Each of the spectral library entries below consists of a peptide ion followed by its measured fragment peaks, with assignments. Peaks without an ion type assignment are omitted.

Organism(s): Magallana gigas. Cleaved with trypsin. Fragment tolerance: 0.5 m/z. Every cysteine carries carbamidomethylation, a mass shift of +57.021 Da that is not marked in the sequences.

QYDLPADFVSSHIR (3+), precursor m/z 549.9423
mz[569.15] = 999 "b10^2+"
mz[564.88] = 730 "y10^2+"
mz[599.31] = 164 "y5"
mz[350.18] = 140 "y6^2+"
mz[678.94] = 107 "y12^2+"
mz[785.32] = 105 "b7-18"
mz[423.39] = 82 "y7^2+"
mz[503.21] = 80 "b4-17"
mz[698.32] = 48 "y6"
mz[425.28] = 40 "y3"
mz[502.27] = 36 "b4-18"
mz[512.28] = 32 "y4"
mz[600.37] = 32 "y5 isotope"
Chance of being right: 99%

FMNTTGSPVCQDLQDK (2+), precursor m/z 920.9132
mz[1102.42] = 999 "y9"
mz[1246.49] = 551 "y11"
mz[1103.47] = 522 "y9 isotope"
mz[912.00] = 496 "precursor-18^2+"
mz[722.28] = 336 "b7-17"
mz[1247.50] = 325 "y11 isotope"
mz[906.37] = 320 "y7"
mz[782.06] = 224 "y14^2+"
mz[1347.54] = 211 "y12"
mz[1189.52] = 198 "y10"
mz[721.32] = 179 "b7-18"
mz[773.02] = 176 "y14-18^2+"
mz[1190.47] = 152 "y10 isotope"
mz[723.31] = 134 "b7-17 isotope"
mz[618.32] = 133 "y5"
mz[907.39] = 128 "y7 isotope"
mz[1348.55] = 112 "y12 isotope"
mz[739.30] = 107 "b7"
mz[577.18] = 104 "b5-18"
mz[503.24] = 75 "y4"
mz[746.36] = 74 "y6"
mz[1448.63] = 73 "y13"
mz[494.19] = 61 "b4"
mz[595.23] = 53 "b5"
mz[634.32] = 52 "b6-18"
mz[1449.63] = 48 "y13 isotope"
mz[390.21] = 46 "y3"
mz[1084.42] = 46 "y9-18"
mz[1338.51] = 45 "b12"
mz[1434.61] = 43 "b13-17"
mz[1695.78] = 42 "b15 isotope"
mz[393.12] = 40 "b3"
mz[1078.36] = 39 "b10-17"
mz[747.43] = 38 "y6 isotope"
mz[1694.70] = 37 "b15"
mz[1451.60] = 37 "b13"
mz[1005.43] = 36 "y8"
mz[1205.47] = 36 "b11-18"
mz[888.32] = 34 "y7-18"
mz[1228.43] = 34 "y11-18"
mz[1077.42] = 31 "b10-18"
mz[935.36] = 30 "b9"
mz[504.23] = 29 "y4 isotope"
mz[476.27] = 29 "b4-18"
mz[1095.45] = 28 "b10"
mz[1339.54] = 28 "b12 isotope"
Chance of being right: 99%

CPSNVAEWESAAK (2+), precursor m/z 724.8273
mz[891.41] = 999 "y8"
mz[715.73] = 838 "precursor-18^2+"
mz[892.50] = 330 "y8 isotope"
mz[691.39] = 288 "y6"
mz[558.16] = 253 "b5"
mz[541.19] = 243 "b5-17"
mz[820.41] = 233 "y7"
mz[990.49] = 191 "y9"
mz[1191.59] = 156 "y11"
mz[645.10] = 149 "y12^2+"
mz[1104.59] = 124 "y10"
mz[442.17] = 109 "b4-17"
mz[821.40] = 102 "y7 isotope"
mz[376.35] = 97 "y4"
mz[692.37] = 96 "y6 isotope"
mz[1192.60] = 85 "y11 isotope"
mz[530.26] = 83 "a5"
mz[488.30] = 74 "y5-17"
mz[505.35] = 73 "y5"
mz[1073.49] = 68 "b9"
mz[542.17] = 65 "b5-17 isotope"
mz[1105.59] = 59 "y10 isotope"
mz[459.21] = 57 "b4"
mz[345.21] = 52 "b3"
mz[758.43] = 51 "b7"
mz[629.33] = 51 "b6"
mz[991.53] = 47 "y9 isotope"
mz[612.31] = 47 "b6-17"
mz[258.12] = 43 "b2"
mz[1302.57] = 40 "b12"
mz[559.10] = 39 "b5 isotope"
mz[741.34] = 39 "b7-17"
mz[1284.56] = 39 "b12-18"
mz[944.41] = 38 "b8"
mz[441.23] = 37 "b4-18"
mz[1074.49] = 36 "b9 isotope"
mz[927.38] = 36 "b8-17"
mz[802.40] = 29 "y7-18"
mz[1174.61] = 24 "y11-17"
mz[742.37] = 24 "b7-17 isotope"
Chance of being right: 99%

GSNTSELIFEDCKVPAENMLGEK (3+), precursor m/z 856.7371
mz[988.51] = 999 "y9"
mz[791.10] = 532 "b14^2+"
mz[839.58] = 396 "b15^2+"
mz[989.54] = 358 "y9 isotope"
mz[782.20] = 270 "b14-18^2+ or b14-17^2+"
mz[494.86] = 228 "y9^2+"
mz[884.22] = 162 "y15^2+"
mz[1105.29] = 142 "y19^2+"
mz[1061.83] = 138 "y18^2+ or b19^2+"
mz[803.41] = 128 "y7-17"
mz[997.25] = 117 "y17^2+"
mz[940.74] = 100 "y16^2+"
mz[810.67] = 88 "y14^2+"
mz[785.40] = 76 "b8-17"
mz[891.46] = 30 "y8"
Chance of being right: 99%

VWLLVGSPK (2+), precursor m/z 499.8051
mz[713.43] = 999 "y7"
mz[286.18] = 415 "b2"
mz[600.34] = 305 "y6"
mz[714.43] = 268 "y7 isotope"
mz[487.22] = 236 "y5"
mz[490.58] = 223 "precursor-18^2+"
mz[399.30] = 219 "b3"
mz[388.28] = 155 "y4"
mz[668.40] = 145 "b6"
mz[331.29] = 143 "y3"
mz[611.33] = 138 "b5"
mz[258.20] = 85 "a2"
mz[601.32] = 76 "y6 isotope"
mz[512.21] = 74 "b4"
mz[450.25] = 45 "y8^2+"
mz[488.14] = 44 "y5 isotope"
mz[400.36] = 39 "b3 isotope"
mz[899.50] = 38 "y8"
mz[612.38] = 32 "b5 isotope"
mz[370.28] = 31 "y4-18"
mz[669.38] = 30 "b6 isotope"
mz[755.55] = 28 "b7"
mz[513.26] = 24 "b4 isotope"
mz[695.46] = 21 "y7-18"
mz[389.34] = 19 "y4 isotope"
mz[900.43] = 17 "y8 isotope"
Chance of being right: 99%

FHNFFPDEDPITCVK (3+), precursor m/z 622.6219
mz[575.36] = 999 "b9^2+"
mz[717.37] = 920 "y6"
mz[359.36] = 889 "y6^2+"
mz[587.22] = 796 "y10^2+"
mz[693.31] = 747 "b5"
mz[661.28] = 460 "y11^2+"
mz[566.33] = 376 "b9-18^2+"
mz[417.09] = 347 "y7^2+"
mz[517.82] = 306 "b8^2+"
mz[832.31] = 290 "y7"
mz[1149.41] = 285 "b9"
mz[718.38] = 254 "y6 isotope"
mz[860.55] = 248 "b14^2+"
mz[694.33] = 244 "b5 isotope"
mz[507.24] = 224 "y4"
mz[1150.38] = 181 "b9 isotope"
mz[578.38] = 169 "y10-18^2+"
mz[730.96] = 115 "b12^2+"
mz[453.29] = 112 "b7^2+"
mz[833.36] = 96 "y7 isotope"
mz[508.29] = 86 "y4 isotope"
mz[546.36] = 86 "b4"
mz[1034.34] = 83 "b8"
mz[406.24] = 72 "y3"
mz[961.45] = 68 "y8"
mz[905.45] = 59 "b7"
mz[481.40] = 49 "y8^2+"
mz[1035.40] = 48 "b8 isotope"
Chance of being right: 99%